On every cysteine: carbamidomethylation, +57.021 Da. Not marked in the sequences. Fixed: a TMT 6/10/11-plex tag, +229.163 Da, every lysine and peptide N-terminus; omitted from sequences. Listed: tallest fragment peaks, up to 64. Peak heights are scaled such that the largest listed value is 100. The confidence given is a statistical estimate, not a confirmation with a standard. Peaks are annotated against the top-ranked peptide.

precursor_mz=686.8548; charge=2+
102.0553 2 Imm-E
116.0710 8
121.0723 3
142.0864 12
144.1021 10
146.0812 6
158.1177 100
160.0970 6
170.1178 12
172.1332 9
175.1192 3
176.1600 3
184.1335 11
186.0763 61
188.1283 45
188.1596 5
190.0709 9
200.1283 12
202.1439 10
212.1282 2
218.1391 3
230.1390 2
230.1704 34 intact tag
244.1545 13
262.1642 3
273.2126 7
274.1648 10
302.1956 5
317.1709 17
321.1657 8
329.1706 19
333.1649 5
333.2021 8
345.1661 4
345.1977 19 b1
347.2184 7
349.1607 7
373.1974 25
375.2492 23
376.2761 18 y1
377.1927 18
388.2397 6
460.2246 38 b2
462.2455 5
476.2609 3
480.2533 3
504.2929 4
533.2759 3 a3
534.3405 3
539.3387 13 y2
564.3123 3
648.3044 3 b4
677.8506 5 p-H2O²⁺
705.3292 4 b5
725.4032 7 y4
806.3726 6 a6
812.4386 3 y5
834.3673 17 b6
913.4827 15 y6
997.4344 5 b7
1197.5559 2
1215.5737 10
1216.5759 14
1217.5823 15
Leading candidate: N[Deamidated]DTSGEYK
Estimated probability: 99%
Close rivals: nothing close
PTMs: deamidation on N1; Precursor mass error: +1.9 ppm; Share of listed intensity explained: 25%; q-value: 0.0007; Neutral mass: 1371.695 Da; Order not fixed by the main ion series: none

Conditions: The sample was sourced from Mus musculus. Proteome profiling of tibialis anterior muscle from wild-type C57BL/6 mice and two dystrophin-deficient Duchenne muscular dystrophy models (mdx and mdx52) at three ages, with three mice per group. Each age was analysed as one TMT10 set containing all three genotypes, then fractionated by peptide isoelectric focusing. Sample details: strain: C57BL/6 background; material: tibialis anterior muscle; health: mixed: healthy and Duchenne muscular dystrophy models; multiplexed genotypes: wild type, mdx, mdx52 (3 mice each); fraction: IEF fraction 11. The digesting enzyme was trypsin. Acquisition details: instrument Q Exactive, fragmentation HCD.